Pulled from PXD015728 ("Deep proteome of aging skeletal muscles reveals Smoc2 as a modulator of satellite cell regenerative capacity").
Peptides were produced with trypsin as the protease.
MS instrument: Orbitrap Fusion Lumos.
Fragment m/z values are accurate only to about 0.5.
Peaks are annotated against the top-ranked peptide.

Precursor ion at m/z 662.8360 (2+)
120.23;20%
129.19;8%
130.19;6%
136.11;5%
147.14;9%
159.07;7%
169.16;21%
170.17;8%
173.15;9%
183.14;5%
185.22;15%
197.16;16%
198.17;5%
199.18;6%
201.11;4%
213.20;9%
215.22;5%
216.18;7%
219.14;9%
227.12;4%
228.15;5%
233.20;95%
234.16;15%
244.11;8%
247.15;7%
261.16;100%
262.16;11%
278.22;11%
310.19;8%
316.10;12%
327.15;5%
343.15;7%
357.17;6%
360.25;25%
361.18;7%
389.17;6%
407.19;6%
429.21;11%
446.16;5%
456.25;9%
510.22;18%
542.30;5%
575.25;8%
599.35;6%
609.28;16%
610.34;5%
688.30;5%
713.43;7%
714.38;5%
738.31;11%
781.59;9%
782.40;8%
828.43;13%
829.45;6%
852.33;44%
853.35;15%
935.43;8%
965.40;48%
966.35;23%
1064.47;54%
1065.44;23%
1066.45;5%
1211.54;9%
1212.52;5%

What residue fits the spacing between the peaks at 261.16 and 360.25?
The residue matching the gap of 99.09 is valine (V), residue mass 99.07.

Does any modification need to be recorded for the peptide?
Nope.

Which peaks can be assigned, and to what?
b2 (261.16), a2 (233.20), y9 (1064.47), y8 (965.40), y7 (852.33), b3 (360.25), y9 13C (1065.44), y8 13C (966.35), imm. F (120.23), y4 (510.22), y5 (609.28), y7 13C (853.35), y2 (278.22), y6 (738.31), y1 (147.14), y10 (1211.54), b4-NH3 (456.25), b2-NH3 (244.11), y1-H2O (129.19), b3 13C (361.18), y3 (407.19), y3-H2O (389.17), y10 13C (1212.52), y5 13C (610.34)

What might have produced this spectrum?
LFVINEVCEMK, firm, 99%

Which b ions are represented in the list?
b2 and b3.

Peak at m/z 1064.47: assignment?
m/z: 1064.47 | Ion: y9 | Description: the last 9 residues (VINEVCEMK), charge 1+

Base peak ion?
m/z 261.16 corresponds to b2, i.e. the first 2 residues (LF), charge 1+.

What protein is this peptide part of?
Ribosome biogenesis protein BRX1 homolog (BRIX1, Q8TDN6), residues 100 to 110.